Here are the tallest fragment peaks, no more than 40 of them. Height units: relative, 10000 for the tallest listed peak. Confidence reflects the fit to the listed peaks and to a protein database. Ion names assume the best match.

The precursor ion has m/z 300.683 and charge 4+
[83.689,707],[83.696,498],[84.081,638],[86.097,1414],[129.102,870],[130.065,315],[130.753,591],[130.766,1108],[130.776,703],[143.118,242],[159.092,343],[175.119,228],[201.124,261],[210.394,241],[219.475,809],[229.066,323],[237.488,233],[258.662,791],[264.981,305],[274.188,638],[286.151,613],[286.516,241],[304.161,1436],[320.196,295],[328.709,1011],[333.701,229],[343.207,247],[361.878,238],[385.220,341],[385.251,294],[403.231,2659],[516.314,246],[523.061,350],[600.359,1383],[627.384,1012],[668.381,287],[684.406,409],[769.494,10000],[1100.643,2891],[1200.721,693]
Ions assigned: y2 274.188, y3 403.231, y4 516.314, y4 2+ 258.662, b4 627.384, b5 684.406, y3-H2O 385.220, b5-H2O 2+ 333.701, parent 2+ 600.359, immonium K-NH3 84.081, immonium L/I 86.097, immonium W 159.092
Candidate: RRWKGLERV, very strong, 99%
Elemental formula: C53H90N20O12 | Share of listed intensity explained: 28% | Cleavages seen: 4 of 8 | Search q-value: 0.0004 | Stretches of unproven order: R1-K4, R8-V9

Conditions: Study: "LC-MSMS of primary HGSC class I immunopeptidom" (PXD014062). Organism: Homo sapiens. Recorded for this sample: material: ovarian tumor tissue; clinical group: high-grade serous ovarian carcinoma; extract: MHC class I immunoprecipitated peptides (W6/32). The peptides under study were measured in the absence of a protease digestion step. The mass spectrometer used for acquisition was Q Exactive HF.